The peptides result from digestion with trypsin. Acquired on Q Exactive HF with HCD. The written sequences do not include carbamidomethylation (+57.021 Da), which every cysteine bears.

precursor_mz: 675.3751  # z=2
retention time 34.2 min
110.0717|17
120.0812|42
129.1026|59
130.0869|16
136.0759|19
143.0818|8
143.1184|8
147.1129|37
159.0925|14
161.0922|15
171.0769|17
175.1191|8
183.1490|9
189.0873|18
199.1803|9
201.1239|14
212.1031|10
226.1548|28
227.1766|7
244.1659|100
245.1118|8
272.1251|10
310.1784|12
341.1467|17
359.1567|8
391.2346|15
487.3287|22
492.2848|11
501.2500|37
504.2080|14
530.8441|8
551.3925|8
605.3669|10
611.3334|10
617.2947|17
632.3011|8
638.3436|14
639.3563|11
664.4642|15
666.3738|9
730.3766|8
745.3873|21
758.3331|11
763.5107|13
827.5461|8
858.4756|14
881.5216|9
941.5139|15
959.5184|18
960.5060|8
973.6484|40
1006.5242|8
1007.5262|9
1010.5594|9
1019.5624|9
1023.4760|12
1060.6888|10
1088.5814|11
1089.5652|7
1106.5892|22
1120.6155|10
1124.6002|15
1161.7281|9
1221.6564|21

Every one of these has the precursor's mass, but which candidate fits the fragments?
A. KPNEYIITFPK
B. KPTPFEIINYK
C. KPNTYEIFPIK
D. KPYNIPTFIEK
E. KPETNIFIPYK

A, KPNEYIITFPK. Matching b and y ions: 16 for A, 6 for B, 6 for C, 5 for D and 6 for E.

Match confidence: almost certain
Assignments: Imm-F at 120.0812, y1-H2O at 129.1026, y1-NH3 at 130.0869, Imm-Y at 136.0759, y1 at 147.1129, int. II-CO at 199.1803, int. PN at 212.1031, b2 at 226.1548, int. II at 227.1766, y2 at 244.1659, int. PNE at 341.1467, y3 at 391.2346, y4 at 492.2848, int. PNEY at 504.2080, y5 at 605.3669, y10 2+ at 611.3334, int. PNEYI at 617.2947, b5 at 632.3011, prec-H2O 2+ at 666.3738, int. PNEYII at 730.3766, b6 at 745.3873, b7 at 858.4756, y7 at 881.5216, b8-H2O at 941.5139, b8 at 959.5184, y8 at 1010.5594, b9-H2O at 1088.5814, b9-NH3 at 1089.5652, b9 at 1106.5892, y9 at 1124.6002, y10 at 1221.6564